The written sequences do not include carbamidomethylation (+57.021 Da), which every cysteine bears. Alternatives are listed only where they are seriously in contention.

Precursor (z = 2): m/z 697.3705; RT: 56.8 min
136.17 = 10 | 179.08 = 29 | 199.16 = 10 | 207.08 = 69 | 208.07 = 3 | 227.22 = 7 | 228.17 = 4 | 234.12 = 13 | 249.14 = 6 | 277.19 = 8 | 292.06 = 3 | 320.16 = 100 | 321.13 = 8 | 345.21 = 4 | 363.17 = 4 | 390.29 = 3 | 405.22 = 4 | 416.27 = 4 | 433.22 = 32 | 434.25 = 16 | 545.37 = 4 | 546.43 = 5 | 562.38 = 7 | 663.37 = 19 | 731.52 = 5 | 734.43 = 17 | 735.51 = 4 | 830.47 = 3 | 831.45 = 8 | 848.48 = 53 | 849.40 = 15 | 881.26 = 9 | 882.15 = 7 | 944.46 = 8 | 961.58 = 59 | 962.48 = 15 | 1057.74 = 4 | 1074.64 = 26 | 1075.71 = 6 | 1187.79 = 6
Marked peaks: y_2 = 234.12 | y_3 = 363.17 | y_4 = 434.25 | y_5 = 562.38 | y_6 = 663.37 | y_7 = 734.43 | y_8 = 848.48 | y_9 = 961.58 | y_10 = 1074.64 | y_11 = 1187.79 | b_1 = 207.08 | b_2 = 320.16 | b_3 = 433.22 | b_4 = 546.43 | b_6 = 731.52 | y_3-H2O = 345.21 | y_5-NH3 = 545.37 | y_8-H2O = 830.47 | y_8-NH3 = 831.45 | y_9-NH3 = 944.46 | y_10-NH3 = 1057.74 | a_1 = 179.08 | a_3 = 405.22 | imm. Y = 136.17 | y_7 M+1 = 735.51 | y_8 M+1 = 849.40 | y_9 M+1 = 962.48 | y_10 M+1 = 1075.71
Top hit: [+43.0058]-YLILNATQAESK
P(correct): 0.90
Molecular formula: C61H100N16O21
Calculated monoisotopic mass: 1392.7249 Da
Precursor mass error: +1.1 ppm
Intensity explained: 88%
Bond coverage: 10 of 11
Protein: 14-3-3 protein beta/alpha (Ywhab, Q9CQV8)
Protein's organism: Mus musculus
Precursor neutral mass: 1392.726 Da

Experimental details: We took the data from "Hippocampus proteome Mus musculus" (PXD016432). Taxonomy: Mus musculus. The proteins had been digested by trypsin. Acquisition details: instrument Orbitrap Fusion ETD, fragmentation HCD. Expect fragment mass errors of up to 0.5 m/z.